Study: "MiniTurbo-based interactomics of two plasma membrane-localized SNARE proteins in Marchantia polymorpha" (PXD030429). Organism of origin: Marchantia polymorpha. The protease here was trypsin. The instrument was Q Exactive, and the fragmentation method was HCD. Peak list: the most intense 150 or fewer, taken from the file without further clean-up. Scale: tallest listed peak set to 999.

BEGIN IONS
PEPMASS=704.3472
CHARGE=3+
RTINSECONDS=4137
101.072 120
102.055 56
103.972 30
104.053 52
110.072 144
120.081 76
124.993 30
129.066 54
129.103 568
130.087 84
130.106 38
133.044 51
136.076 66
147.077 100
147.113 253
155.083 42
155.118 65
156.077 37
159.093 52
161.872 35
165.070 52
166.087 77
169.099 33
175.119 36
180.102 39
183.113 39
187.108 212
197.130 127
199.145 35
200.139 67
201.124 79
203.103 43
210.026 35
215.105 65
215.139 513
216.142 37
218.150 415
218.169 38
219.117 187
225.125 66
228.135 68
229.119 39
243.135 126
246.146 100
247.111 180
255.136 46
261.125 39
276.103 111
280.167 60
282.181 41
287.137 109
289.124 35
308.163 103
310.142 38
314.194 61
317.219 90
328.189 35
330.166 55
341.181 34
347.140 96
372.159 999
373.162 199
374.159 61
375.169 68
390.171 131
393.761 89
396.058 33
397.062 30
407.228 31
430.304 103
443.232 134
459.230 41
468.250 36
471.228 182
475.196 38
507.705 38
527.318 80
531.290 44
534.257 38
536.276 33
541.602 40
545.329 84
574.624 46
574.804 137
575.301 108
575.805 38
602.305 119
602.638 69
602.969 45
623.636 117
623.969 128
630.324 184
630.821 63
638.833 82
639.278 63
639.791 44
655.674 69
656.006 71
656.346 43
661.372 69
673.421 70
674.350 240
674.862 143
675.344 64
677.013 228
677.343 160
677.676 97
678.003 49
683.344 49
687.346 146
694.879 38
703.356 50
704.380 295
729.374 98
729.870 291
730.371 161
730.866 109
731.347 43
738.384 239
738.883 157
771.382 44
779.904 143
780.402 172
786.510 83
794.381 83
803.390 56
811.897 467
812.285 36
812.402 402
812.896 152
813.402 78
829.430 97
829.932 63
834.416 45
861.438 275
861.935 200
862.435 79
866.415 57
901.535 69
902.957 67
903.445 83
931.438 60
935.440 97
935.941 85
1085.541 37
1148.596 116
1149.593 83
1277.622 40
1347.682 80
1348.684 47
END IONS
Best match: EIM[Oxidation]VM[Oxidation]QAQSC[Carbamidomethyl]DLKDLVAK (confident)
Modifications: oxidation on M3, oxidation on M5 and carbamidomethylation on C10
Elemental formula: C87H151N23O31S3
Calculated mass: 2110.0108 Da
Mass error: +4.2 ppm
Explained intensity: 64%
Cleavages seen: 16 of 17
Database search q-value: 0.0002
Precursor neutral mass: 2110.020 Da
Ions assigned: 101.072 is Q immonium | 102.055 is a1 | 104.053 is M immonium | 129.103 is y1-H2O | 130.087 is y1-NH3 | 130.106 is y1-H2O isotope | 133.044 is C(cam) immonium | 147.113 is y1 | 200.139 is y2-H2O | 201.124 is y2-NH3 | 215.139 is a2 | 216.142 is a2 isotope | 218.150 is y2 | 219.117 is internal-M[Oxidation]V-CO | 225.125 is b2-H2O | 229.119 is internal-DL | 243.135 is b2 | 247.111 is internal-M[Oxidation]V | 261.125 is internal-IM[Oxidation] | 276.103 is internal-M[Oxidation]Q | 287.137 is internal-AQS | 317.219 is y3 | 328.189 is internal-DLV | 347.140 is internal-M[Oxidation]QA | 372.159 is b3-H2O | 373.162 is b3-H2O isotope | 375.169 is internal-VM[Oxidation]Q | 390.171 is b3 | 393.761 is y7(2+) | 430.304 is y4 | 471.228 is b4-H2O | 475.196 is internal-M[Oxidation]QAQ | 527.318 is y5-H2O | 531.290 is y9(2+) | 545.329 is y5 | 574.624 is y15(3+) | 574.804 is y10(2+) | 575.301 is y10(2+) isotope | 575.805 is y10(2+) 2nd isotope | 623.636 is y16(3+) | 623.969 is y16(3+) isotope | 630.324 is y11-NH3(2+) | 630.821 is y11-NH3(2+) isotope | 638.833 is y11(2+) | 673.421 is y6 | 674.350 is y12(2+) | 729.374 is y13-H2O(2+) | 729.870 is y13-NH3(2+) | 730.371 is y13-NH3(2+) isotope | 730.866 is y13-NH3(2+) 2nd isotope | 738.384 is y13(2+) | 738.883 is y13(2+) isotope | 779.904 is y14-CH4SO(2+) | 780.402 is y14-CH4SO(2+) isotope | 786.510 is y7 | 803.390 is y14-NH3(2+) | 811.897 is y14(2+) | 812.402 is y14(2+) isotope | 829.430 is y15-CH4SO(2+) | 829.932 is y15-CH4SO(2+) isotope | 861.438 is y15(2+) | 861.935 is y15(2+) isotope | 862.435 is y15(2+) 2nd isotope | 901.535 is y8 | 1148.596 is y10 | 1149.593 is y10 isotope | 1347.682 is y12 | 1348.684 is y12 isotope